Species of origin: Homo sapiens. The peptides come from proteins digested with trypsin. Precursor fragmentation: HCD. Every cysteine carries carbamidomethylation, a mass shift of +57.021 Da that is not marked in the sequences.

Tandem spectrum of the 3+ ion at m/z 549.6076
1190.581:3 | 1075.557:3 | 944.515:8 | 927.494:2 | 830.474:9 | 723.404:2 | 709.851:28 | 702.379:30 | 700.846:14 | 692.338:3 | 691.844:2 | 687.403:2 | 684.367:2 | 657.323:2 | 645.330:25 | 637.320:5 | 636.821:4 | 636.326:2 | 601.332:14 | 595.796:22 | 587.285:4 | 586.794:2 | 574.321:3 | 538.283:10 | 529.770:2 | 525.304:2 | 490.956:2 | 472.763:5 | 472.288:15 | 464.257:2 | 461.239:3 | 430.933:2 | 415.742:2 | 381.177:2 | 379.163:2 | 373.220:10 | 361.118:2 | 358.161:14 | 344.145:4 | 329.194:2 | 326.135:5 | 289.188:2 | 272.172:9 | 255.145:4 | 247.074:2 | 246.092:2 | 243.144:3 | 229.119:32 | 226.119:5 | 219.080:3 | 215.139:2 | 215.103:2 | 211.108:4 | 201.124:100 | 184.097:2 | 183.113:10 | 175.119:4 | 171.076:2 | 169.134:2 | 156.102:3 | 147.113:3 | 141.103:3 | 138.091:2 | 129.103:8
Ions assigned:
175.119  y1
272.172  y2
373.220  y3
472.288  y4
601.332  y5
702.379  y6
830.474  y7
415.742  y7++
944.515  y8
472.763  y8++
1075.557  y9
538.283  y9++
1190.581  y10
595.796  y10++
645.330  y11++
709.851  y12++
229.119  b2
358.161  b3
255.145  y2-NH3
684.367  y6-H2O
927.494  y8-NH3
529.770  y9-NH3++
586.794  y10-H2O++
587.285  y10-NH3++
636.326  y11-H2O++
636.821  y11-NH3++
700.846  y12-H2O++
211.108  b2-H2O
201.124  a2
215.103  int VD
219.080  int DM-CO
243.144  int NK
246.092  int MN
247.074  int DM
326.135  int EVD-H2O
344.145  int EVD
361.118  int DMN
637.320  y11-NH3++ isotope
Top candidate: DLEVDMNKTEVTPR (confident)
Molecular formula: C68H115N19O26S; Monoisotopic mass: 1645.7981 Da; Matched intensity: 85%; Residues the ladder does not order: D1-L2